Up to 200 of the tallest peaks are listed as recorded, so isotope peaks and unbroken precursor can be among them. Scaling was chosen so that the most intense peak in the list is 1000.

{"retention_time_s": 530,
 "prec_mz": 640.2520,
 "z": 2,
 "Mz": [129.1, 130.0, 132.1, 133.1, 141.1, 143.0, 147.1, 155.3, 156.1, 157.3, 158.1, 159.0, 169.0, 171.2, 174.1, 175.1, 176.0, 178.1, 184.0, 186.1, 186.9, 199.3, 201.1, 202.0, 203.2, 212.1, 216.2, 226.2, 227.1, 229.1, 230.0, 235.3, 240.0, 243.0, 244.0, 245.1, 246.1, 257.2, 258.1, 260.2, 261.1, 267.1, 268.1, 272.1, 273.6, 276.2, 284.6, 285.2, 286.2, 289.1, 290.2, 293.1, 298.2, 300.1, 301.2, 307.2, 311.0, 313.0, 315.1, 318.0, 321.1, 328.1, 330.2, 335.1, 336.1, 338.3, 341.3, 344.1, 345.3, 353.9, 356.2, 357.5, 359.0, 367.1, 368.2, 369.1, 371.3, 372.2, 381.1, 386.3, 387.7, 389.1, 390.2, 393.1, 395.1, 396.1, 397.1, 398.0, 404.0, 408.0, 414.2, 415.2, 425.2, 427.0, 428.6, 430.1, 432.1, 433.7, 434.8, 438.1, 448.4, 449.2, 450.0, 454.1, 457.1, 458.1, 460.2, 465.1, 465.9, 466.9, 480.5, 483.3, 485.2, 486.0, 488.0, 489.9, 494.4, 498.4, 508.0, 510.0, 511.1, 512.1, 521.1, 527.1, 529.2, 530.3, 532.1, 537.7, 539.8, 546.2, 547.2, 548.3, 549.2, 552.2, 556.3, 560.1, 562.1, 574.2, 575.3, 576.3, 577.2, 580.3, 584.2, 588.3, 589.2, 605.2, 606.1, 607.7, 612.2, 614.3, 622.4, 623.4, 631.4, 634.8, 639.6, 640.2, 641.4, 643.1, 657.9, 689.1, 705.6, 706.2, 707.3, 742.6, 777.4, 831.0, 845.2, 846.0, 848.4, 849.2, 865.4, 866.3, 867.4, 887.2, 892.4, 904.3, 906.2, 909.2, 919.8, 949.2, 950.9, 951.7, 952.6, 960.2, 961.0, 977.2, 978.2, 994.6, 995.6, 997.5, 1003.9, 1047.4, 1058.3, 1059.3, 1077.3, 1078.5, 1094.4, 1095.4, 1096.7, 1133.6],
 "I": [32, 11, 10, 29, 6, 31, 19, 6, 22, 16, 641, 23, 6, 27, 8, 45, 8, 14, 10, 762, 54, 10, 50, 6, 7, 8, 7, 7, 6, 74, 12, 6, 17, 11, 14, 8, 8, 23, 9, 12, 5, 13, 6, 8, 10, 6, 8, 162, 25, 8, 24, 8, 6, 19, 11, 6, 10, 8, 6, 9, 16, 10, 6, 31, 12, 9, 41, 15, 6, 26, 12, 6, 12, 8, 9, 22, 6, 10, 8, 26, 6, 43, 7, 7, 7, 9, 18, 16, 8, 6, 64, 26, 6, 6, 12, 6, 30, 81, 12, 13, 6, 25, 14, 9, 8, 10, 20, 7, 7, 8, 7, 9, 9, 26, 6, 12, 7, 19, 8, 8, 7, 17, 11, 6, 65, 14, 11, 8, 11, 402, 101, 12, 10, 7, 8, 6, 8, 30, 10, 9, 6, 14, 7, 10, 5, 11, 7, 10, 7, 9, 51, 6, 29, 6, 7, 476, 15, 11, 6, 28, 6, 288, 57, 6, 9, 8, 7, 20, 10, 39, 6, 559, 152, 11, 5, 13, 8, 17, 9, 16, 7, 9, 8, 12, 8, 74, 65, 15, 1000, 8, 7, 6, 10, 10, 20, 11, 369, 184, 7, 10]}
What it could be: {"[+57.0215]-GAVEC[+57.0215]C[+57.0215]PNC[+57.0215]R": 0.65, "something unlisted": 0.35}
Fragment matches:
a2	158.1
y1	175.1
b2	186.1
a3	257.2
b3	285.2
y2	335.1
a4	386.3
b4	414.2
y3-NH3	432.1
y6++	433.7
y3	449.2
y4-NH3	529.2
y4-NH3 M+1	530.3
y4	546.2
y4 M+1	547.2
b5	574.2
b5 M+1	575.3
p-H2O++	631.4
y5	706.2
y5 M+1	707.3
y6-NH3	849.2
y6	866.3
y6 M+1	867.4
y8	1094.4
y8 M+1	1095.4

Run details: Species in the dataset: Homo sapiens and Human coronavirus OC43. The sample: strain: HEK293; material: cells. Protease: trypsin. Instrument used: Orbitrap Fusion Lumos. Fragmentation used: HCD. Fragment masses are of low resolution, good to about 0.5 m/z.